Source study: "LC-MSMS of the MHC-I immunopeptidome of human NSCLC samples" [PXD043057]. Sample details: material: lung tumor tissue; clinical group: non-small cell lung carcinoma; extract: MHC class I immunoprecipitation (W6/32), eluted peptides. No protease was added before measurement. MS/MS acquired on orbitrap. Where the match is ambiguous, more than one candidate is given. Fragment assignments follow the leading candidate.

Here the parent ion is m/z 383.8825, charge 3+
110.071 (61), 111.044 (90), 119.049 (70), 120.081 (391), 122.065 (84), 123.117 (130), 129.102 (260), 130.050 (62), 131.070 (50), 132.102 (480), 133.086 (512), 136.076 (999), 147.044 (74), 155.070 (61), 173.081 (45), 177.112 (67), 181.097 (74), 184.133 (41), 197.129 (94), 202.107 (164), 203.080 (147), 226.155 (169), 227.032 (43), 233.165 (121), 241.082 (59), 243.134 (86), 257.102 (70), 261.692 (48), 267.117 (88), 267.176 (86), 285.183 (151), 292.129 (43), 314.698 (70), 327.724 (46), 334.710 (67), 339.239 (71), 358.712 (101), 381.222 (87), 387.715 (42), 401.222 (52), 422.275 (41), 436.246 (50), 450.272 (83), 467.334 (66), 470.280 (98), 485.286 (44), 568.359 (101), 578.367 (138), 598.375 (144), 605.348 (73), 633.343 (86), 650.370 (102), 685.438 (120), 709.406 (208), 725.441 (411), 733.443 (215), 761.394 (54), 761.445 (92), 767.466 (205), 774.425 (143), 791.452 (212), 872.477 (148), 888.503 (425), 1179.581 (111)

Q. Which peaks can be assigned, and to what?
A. {"y1": 132.102, "immonium Y": 136.076, "b2": 226.155, "y2-18": 243.134, "int(PKL)": 339.239, "b6^2": 381.222, "b7-18^2": 436.246, "b4": 467.334, "int(PKLM)": 470.280, "b5": 598.375, "int(PKLMY)": 633.343, "a6": 733.443, "b6": 761.445, "b7-17": 872.477}

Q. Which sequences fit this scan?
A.
- KPKLMYQEL | 99%

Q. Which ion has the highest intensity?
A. The m/z 136.076 peak is immonium Y, meaning the immonium ion of tyrosine.

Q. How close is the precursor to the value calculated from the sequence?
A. Theory gives m/z 383.8827; the error is then -0.6 ppm.

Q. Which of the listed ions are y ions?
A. y1.

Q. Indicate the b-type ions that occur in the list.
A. b2, b4, b5 and b6.